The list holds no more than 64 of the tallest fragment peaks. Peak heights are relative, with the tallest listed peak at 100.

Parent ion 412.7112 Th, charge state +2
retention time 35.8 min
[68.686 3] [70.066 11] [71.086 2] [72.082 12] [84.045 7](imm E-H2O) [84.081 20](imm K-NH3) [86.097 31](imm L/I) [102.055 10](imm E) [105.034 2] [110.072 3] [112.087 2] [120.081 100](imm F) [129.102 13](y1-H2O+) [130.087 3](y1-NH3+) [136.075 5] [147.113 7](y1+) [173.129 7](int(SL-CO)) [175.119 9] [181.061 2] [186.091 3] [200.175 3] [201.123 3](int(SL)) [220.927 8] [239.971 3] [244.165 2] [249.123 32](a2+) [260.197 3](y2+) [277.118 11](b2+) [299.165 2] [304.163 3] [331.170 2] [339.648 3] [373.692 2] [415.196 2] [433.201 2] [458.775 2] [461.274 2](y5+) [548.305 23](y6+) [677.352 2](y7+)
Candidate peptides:
* FESGGSLK	99%
Modifications: none; Matched intensity: 76%; Cleavages seen: 5 of 7; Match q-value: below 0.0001; From protein: Alkyl hydroperoxide reductase subunit F (ahpF, Q9I6Z2); Location: 306-313; Measured neutral mass: 823.408 Da

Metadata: The origin of the sample is Pseudomonas aeruginosa PAO1. Experimental condition: strain: PAO1; material: cell lysate; medium: iron-starvation medium. The digest was prepared with trypsin. The data come from Q Exactive.